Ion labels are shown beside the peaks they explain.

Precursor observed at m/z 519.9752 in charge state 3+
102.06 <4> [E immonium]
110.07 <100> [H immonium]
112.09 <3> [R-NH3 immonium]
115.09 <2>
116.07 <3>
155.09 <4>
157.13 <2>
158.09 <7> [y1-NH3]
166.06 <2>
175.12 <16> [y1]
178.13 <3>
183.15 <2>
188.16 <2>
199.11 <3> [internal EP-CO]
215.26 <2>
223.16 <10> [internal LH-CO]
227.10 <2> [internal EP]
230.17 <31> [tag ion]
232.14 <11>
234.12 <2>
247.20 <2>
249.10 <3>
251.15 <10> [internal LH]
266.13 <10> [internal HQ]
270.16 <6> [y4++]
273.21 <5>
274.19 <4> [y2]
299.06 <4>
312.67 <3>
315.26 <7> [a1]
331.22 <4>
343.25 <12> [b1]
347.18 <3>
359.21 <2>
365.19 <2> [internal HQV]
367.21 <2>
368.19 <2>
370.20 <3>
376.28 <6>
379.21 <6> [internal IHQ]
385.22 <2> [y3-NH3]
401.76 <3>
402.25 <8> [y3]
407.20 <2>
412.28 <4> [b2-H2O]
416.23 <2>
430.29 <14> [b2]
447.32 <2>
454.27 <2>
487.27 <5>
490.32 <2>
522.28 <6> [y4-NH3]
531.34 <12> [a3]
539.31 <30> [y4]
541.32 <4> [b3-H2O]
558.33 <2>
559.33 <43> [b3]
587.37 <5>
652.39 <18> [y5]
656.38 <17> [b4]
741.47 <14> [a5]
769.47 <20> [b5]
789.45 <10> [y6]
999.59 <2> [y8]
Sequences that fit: {"(tmt)-ISEPLHIHQVR": "99%"}
Modified residues: a TMT 6/10/11-plex tag on the N-terminus
Precursor error: +3.1 ppm
Share of listed intensity explained: 81%
Protein: Acyl-coenzyme A thioesterase 9, mitochondrial (Acot9, Q9R0X4)
Residues: 30-40
Species: Mus musculus
Measured neutral mass: 1556.904 Da
Order not shown by the fragments: none

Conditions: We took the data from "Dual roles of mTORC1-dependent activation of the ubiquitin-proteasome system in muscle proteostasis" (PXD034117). Biological source: Mus musculus. Sample details: material: skeletal muscle. Digestion of the proteins employed trypsin. MS instrument: Q Exactive HF.